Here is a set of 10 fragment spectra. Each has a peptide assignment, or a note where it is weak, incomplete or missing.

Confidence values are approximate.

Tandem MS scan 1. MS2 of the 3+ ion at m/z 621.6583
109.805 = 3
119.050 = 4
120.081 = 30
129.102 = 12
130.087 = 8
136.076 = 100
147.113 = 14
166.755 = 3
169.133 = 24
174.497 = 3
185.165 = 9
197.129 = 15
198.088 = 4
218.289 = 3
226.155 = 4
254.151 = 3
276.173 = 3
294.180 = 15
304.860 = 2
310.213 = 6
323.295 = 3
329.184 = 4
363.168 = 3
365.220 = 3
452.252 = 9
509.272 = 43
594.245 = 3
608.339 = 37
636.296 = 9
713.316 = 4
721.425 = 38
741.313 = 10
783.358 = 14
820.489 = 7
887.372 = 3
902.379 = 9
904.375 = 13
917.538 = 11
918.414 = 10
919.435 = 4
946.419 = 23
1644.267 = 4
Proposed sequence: GTLNVEFYPVLVGSAFK with a sodium ion in place of a proton (+21.982 Da) (unlocalised)
Certainty: good
Species: Bacillus subtilis
Annotation:
136.076 imm(Y)
509.272 y5
721.425 y7
608.339 y6
120.081 imm(F)
169.133 internal PV-CO
946.419 b8
197.129 internal PV
294.180 y2
147.113 y1
783.358 b7
129.102 y1-H2O
917.538 y9
636.296 b6
452.252 y4
130.087 y1-NH3
820.489 y8
310.213 internal PVL
329.184 internal TLN
365.220 y3
254.151 b3-H2O
363.168 internal GSAF

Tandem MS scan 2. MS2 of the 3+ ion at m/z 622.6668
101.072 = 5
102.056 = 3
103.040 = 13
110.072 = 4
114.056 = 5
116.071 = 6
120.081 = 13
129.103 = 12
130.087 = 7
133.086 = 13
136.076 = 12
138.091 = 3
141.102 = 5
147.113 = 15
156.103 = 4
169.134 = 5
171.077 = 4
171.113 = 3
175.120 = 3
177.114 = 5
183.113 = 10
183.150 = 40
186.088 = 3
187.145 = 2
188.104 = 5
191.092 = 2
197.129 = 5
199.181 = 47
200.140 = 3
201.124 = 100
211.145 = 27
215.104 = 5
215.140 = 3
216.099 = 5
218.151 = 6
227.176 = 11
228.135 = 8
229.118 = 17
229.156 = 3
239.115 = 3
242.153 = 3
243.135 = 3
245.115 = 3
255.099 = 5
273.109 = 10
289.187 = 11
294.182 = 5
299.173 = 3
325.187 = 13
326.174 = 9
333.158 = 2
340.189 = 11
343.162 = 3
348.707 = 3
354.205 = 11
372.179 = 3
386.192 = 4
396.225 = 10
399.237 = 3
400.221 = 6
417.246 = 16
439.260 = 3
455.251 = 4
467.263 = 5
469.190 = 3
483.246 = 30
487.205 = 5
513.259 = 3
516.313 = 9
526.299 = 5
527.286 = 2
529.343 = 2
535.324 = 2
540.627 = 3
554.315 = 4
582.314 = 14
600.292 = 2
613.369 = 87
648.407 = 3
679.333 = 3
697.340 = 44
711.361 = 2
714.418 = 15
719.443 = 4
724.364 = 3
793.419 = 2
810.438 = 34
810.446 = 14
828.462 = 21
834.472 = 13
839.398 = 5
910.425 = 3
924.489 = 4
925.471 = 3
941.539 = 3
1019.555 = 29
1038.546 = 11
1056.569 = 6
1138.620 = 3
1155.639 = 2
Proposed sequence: DLPLE[+14.0157]EVDINTPVQAAK
Certainty: fair
Annotation:
201.124 a2
613.369 y6
697.340 internal PLE[+14.0157]EVD
183.150 internal LP-CO
810.438 b7
483.246 internal PLE[+14.0157]E
211.145 internal LP
828.462 y8
229.118 b2
417.246 y4
147.113 y1
714.418 y7
582.314 b5
810.446 y8-H2O
325.187 internal PVQ
129.103 y1-H2O
354.205 internal PLE[+14.0157]
289.187 y3
1038.546 b9
273.109 internal E[+14.0157]E
396.225 internal PVQA
516.313 y5
326.174 b3
228.135 internal IN
130.087 y1-NH3
1056.569 y10
400.221 y4-NH3
218.151 y2
467.263 internal PVQAA
255.099 internal E[+14.0157]E-H2O
216.099 internal NT
169.134 internal PV-CO
487.205 internal E[+14.0157]EVD
101.072 imm(Q)
188.104 internal NT-CO
197.129 internal PV
215.104 internal VD
386.192 internal LE[+14.0157]E
1138.620 y11-NH3
399.237 y4-H2O
941.539 y9
200.140 y2-H2O
245.115 internal E[+14.0157]E-CO
102.056 imm(E)
372.179 internal E[+14.0157]EV
299.173 internal VQA
348.707 y7-H2O++
439.260 b4
343.162 internal DIN
1155.639 y11
711.361 b6

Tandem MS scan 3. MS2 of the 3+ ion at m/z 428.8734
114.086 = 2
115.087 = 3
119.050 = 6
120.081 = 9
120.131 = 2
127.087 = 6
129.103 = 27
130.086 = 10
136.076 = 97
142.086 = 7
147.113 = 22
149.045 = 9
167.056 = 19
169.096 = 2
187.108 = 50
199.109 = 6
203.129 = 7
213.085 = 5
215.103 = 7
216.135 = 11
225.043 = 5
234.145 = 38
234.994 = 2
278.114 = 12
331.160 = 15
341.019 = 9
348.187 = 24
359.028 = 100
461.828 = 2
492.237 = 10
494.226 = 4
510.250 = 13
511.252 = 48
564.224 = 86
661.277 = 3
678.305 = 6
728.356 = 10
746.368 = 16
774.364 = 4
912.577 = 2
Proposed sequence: DVLPDPIYNSK plus an aluminium ion in place of three protons (+23.958 Da), site not determined
Certainty: good
Species: Bacillus subtilis
Annotation:
136.076 imm(Y)
564.224 b5
187.108 a2
511.252 y4
234.145 y2
129.103 y1-H2O
348.187 y3
147.113 y1
746.368 a7
331.160 y3-NH3
278.114 internal YN
216.135 y2-H2O
130.086 y1-NH3
215.103 b2
494.226 y4-NH3
774.364 b7
661.277 b6

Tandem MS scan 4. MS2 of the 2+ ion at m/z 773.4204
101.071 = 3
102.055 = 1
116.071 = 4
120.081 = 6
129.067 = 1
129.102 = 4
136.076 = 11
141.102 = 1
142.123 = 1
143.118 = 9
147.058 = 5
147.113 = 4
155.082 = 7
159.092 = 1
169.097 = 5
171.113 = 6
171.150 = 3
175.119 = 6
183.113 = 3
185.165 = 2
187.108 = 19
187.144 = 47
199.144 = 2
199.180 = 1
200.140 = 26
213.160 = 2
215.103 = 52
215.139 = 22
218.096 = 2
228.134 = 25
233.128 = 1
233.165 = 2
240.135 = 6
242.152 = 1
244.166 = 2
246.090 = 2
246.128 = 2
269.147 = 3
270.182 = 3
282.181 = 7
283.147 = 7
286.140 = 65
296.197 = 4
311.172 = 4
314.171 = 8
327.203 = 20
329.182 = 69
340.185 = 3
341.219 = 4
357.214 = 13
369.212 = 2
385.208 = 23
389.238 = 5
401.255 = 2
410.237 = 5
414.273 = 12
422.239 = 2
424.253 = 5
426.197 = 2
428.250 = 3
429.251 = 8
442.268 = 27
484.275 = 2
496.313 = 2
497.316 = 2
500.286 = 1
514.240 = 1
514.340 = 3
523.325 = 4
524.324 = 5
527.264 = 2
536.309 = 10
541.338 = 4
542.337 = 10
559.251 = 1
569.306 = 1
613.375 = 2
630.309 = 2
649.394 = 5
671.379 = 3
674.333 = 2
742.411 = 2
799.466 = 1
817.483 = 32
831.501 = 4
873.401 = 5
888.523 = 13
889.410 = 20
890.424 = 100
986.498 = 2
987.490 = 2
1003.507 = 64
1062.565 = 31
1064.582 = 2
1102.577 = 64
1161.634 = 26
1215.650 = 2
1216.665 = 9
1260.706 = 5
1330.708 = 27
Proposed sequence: AE[+14.0157]AVVC[+71.0371]APALFLEK
Certainty: tentative
Annotation:
286.140 b3
215.103 b2
817.483 y7
1062.565 y9
1161.634 y10
385.208 b4
187.108 a2
888.523 y8
357.214 a4
536.309 y4
542.337 internal PALFL
429.251 internal PALF
314.171 internal E[+14.0157]AV
282.181 internal PAL
240.135 internal APA
120.081 imm(F)
389.238 y3
1260.706 y11
649.394 y5
147.113 y1
129.102 y1-H2O
270.182 internal AVV
671.379 internal PALFLE
484.275 b5
102.055 imm(E)
799.466 y7-H2O

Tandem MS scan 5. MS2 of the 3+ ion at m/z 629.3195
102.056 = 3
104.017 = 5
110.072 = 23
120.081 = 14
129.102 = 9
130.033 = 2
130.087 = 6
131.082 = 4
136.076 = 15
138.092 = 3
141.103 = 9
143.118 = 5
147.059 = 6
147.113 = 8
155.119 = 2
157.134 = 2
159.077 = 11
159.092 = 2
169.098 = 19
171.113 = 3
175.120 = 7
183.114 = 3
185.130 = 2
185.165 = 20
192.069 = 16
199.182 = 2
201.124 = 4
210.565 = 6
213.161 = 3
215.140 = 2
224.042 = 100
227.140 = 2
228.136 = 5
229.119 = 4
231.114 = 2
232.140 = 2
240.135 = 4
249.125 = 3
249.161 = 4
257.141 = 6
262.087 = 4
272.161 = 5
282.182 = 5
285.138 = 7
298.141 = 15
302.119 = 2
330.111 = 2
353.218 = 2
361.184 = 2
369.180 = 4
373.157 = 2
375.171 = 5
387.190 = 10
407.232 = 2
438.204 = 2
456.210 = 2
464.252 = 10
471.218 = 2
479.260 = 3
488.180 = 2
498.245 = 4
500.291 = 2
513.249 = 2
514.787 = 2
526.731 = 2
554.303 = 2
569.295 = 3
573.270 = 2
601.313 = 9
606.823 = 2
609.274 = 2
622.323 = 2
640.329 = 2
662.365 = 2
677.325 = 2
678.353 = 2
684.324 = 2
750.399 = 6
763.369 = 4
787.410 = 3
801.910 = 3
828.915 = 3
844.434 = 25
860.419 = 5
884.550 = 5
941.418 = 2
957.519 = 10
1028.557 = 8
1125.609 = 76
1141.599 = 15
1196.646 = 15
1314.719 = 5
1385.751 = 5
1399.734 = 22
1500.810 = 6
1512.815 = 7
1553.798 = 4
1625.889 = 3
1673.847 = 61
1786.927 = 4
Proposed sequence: TGIDC[+71.0371]LAP[+15.9949]ALGSVHGPYK
Certainty: speculative
Annotation:
844.434 y8
110.072 imm(H)
1141.599 y11
136.076 imm(Y)
159.077 b2
464.252 y4
957.519 y9
387.190 b4
129.102 y1-H2O
601.313 y5
147.113 y1
1028.557 y10
750.399 y14++
130.087 y1-NH3
272.161 b3
369.180 b4-H2O
131.082 a2
787.410 y7
479.260 y9++
407.232 y3
606.823 y12++
514.787 y10++

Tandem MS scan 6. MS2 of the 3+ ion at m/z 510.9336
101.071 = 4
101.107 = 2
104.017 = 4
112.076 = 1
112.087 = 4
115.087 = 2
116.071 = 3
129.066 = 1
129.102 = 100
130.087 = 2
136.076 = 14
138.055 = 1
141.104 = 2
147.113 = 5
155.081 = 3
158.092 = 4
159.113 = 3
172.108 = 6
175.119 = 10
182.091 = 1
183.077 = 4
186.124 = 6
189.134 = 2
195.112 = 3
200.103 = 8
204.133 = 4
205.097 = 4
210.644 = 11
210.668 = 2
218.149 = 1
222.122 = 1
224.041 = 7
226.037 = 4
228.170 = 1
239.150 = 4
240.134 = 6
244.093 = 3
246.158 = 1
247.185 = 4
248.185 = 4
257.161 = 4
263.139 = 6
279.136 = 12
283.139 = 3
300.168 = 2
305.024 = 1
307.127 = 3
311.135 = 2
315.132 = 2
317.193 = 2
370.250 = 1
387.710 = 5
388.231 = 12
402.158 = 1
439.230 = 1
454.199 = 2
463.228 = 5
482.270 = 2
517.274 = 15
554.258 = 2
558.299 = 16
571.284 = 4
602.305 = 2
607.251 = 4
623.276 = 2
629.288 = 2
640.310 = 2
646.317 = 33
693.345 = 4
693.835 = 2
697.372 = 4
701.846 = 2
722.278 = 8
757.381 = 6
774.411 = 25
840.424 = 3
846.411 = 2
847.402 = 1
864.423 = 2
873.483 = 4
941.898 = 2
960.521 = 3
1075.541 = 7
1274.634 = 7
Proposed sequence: KQAQDSVKEEAQR[+14.0157]
Certainty: good
Monoisotopic mass: 1529.7798 Da
Mass error: -0.5 ppm
Species: Bacillus subtilis
Annotation:
646.317 y5
774.411 y6
517.274 y4
388.231 y3
1274.634 y11
1075.541 y9
172.108 y1-NH3
240.134 b2-NH3
757.381 b7
387.710 y6++
101.071 imm(Q)
257.161 b2
571.284 b5
239.150 b2-H2O
873.483 y7
693.345 y12-NH3++
960.521 y8
189.134 y1
317.193 y2
315.132 internal AQD
300.168 y2-NH3
101.107 a1
602.305 y10++
701.846 y12++
640.310 b6-H2O
554.258 b5-NH3
629.288 y5-NH3
439.230 b4-NH3

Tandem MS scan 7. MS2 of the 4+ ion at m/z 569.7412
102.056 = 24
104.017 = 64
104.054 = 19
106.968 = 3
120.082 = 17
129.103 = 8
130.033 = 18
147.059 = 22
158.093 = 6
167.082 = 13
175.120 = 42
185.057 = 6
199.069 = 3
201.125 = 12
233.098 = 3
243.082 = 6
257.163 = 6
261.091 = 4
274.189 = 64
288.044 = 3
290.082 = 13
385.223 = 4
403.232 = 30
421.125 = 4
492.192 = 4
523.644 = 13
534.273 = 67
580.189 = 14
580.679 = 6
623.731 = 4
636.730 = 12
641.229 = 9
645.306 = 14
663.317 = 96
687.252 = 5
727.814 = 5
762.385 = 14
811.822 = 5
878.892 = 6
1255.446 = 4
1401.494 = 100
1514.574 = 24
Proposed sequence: C[+71.0371]DMVDDEELLELVEMEVR, carrying a calcium ion in place of two protons (+37.947 Da) at an undetermined site
Certainty: tentative
Annotation:
1401.494 b11
663.317 y5
534.273 y4
274.189 y2
175.120 y1
403.232 y3
102.056 imm(E)
1514.574 b12
147.059 a1
104.054 imm(M)
645.306 y5-H2O
762.385 y6
290.082 b2
158.093 y1-NH3
257.163 y2-NH3
243.082 internal EM-H2O
878.892 y14++
421.125 b3
385.223 y3-H2O
261.091 internal EM
233.098 internal EM-CO

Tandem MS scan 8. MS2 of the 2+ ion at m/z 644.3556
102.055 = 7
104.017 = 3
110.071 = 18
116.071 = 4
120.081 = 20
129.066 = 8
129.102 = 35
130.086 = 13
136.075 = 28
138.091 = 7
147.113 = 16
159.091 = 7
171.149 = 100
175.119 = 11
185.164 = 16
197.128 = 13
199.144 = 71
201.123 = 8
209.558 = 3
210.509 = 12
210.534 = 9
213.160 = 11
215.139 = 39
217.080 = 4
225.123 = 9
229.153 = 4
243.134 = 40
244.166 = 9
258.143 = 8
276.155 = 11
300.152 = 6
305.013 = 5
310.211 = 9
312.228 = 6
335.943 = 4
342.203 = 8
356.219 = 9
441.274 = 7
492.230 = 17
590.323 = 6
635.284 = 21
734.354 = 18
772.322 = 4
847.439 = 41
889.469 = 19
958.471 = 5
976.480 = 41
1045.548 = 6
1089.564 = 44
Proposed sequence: VVIELVE[+14.0157]SEEK
Certainty: good
Monoisotopic mass: 1286.6969 Da
Mass error: -0.2 ppm
Species: Bacillus subtilis
Annotation:
171.149 a2
199.144 b2
1089.564 y9
847.439 y7
976.480 y8
243.134 internal IE
215.139 internal IE-CO
129.102 y1-H2O
635.284 y5
734.354 y6
492.230 y4
185.164 internal VI-CO
147.113 y1
130.086 y1-NH3
213.160 internal VI
276.155 y2
356.219 internal IEL
225.123 internal IE-H2O
342.203 internal VIE
258.143 y2-H2O
441.274 b4
102.055 imm(E)
312.228 b3
958.471 y8-H2O
217.080 internal SE

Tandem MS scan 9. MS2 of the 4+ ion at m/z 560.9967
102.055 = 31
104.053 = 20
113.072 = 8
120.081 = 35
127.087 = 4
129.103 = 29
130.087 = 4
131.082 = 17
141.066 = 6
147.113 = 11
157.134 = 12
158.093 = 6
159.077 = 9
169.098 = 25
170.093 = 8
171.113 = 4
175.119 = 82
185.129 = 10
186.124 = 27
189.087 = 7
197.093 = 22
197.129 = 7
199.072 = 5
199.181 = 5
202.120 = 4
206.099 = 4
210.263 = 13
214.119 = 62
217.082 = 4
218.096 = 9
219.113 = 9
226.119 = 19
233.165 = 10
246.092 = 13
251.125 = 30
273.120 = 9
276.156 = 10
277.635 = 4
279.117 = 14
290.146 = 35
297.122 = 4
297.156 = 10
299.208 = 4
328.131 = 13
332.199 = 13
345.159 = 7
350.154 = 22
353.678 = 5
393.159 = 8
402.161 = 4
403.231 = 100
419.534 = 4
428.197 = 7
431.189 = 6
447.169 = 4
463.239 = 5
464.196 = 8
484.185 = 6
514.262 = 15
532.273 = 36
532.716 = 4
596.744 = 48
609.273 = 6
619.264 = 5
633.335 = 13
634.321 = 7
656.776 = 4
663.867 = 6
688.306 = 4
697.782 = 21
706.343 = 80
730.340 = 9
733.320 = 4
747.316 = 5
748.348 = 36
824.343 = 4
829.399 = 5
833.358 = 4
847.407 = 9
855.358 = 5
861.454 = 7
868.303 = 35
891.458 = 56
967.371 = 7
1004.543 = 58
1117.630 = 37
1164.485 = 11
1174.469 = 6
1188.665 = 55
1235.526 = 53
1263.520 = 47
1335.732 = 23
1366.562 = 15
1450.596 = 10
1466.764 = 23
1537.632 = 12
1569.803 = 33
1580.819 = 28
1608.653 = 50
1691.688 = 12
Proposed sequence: ASENAEIDVPQAMVDTELDR, carrying a calcium ion in place of two protons (+37.947 Da) at an undetermined site
Certainty: good
Species: Bacillus subtilis
Annotation:
403.231 y3
175.119 y1
1235.526 a12
1608.653 b15
1263.520 b12
532.273 y4
748.348 y6
290.146 y2
868.303 b8
102.055 imm(E)
104.053 imm(M)
131.082 a2
514.262 y4-H2O
1691.688 b16-H2O
297.156 internal PQA
730.340 y6-H2O
159.077 b2
273.120 y2-NH3
967.371 b9
428.197 internal PQAM
158.093 y1-NH3
141.066 b2-H2O
1174.469 b11-H2O
829.399 y7-H2O
202.120 y3++
402.161 b4

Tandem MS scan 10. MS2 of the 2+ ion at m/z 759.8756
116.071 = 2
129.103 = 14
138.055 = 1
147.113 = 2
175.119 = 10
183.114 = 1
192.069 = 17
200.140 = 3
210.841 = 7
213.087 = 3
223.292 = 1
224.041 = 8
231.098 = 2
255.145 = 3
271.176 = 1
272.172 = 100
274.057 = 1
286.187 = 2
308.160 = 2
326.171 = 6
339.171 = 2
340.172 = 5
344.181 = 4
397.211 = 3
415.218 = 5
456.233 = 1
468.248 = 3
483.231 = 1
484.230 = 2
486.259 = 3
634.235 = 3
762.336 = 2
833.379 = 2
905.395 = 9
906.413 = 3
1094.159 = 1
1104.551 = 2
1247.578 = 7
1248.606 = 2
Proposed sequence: none found

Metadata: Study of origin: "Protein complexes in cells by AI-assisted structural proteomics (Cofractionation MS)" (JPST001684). Sample species: Bacillus subtilis subsp. subtilis str. 168. The digest was prepared with trypsin. Instrument = Q Exactive.